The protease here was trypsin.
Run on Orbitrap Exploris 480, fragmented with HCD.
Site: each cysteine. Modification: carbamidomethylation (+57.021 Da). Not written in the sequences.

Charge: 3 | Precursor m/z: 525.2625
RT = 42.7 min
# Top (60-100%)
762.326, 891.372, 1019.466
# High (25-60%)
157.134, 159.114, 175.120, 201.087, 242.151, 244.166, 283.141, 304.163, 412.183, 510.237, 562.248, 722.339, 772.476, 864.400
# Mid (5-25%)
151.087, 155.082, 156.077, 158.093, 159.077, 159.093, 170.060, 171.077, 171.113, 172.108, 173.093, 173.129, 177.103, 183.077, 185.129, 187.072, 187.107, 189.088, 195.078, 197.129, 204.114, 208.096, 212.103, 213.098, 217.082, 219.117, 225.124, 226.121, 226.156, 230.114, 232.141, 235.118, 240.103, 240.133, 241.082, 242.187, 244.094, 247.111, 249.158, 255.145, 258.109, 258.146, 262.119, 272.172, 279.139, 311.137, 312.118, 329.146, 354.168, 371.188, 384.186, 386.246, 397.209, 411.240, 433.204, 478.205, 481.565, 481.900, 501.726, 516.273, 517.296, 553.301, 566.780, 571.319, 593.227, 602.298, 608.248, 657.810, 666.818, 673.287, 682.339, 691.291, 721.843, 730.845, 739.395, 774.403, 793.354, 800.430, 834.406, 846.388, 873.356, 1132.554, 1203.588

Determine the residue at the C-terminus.
Arginine, written R.

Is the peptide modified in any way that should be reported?
No, there is none to report.

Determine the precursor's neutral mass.
1572.766 Da, which is the difference m/z − 1.00728 multiplied by 3.

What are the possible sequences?
IQEAIKEAEEEER
ID confidence: 0.99

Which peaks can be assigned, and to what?
891.37 y7, 762.33 y6, 1019.47 y8, 175.12 y1, 722.34 y12-NH3(2+), 510.24 y8(2+), 304.16 y2, 242.15 b2, 562.25 y4, 691.29 y5, 666.82 y11(2+), 873.36 y7-H2O, 225.12 b2-NH3, 721.84 y12-H2O(2+), 433.20 y3, 657.81 y11-H2O(2+), 329.15 internal QEA, 1132.55 y9, 602.30 y10(2+), 730.85 y12(2+), 1203.59 y10, 566.78 y9(2+), 158.09 y1-NH3, 354.17 b3-NH3, 311.14 internal QEA-H2O, 501.73 y8-NH3(2+), 673.29 y5-H2O

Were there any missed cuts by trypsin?
1; cleavage was missed after K6.

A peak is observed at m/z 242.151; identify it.
m/z 242.151 is identified as b2, representing the first 2 residues (IQ), charge 1+.

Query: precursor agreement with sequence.
The calculated m/z equals 525.2617; accordingly, the error equals +1.6 ppm.

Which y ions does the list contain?
y1, y2, y3, y4, y5, y6, y7, y8, y9, y10, y11 and y12.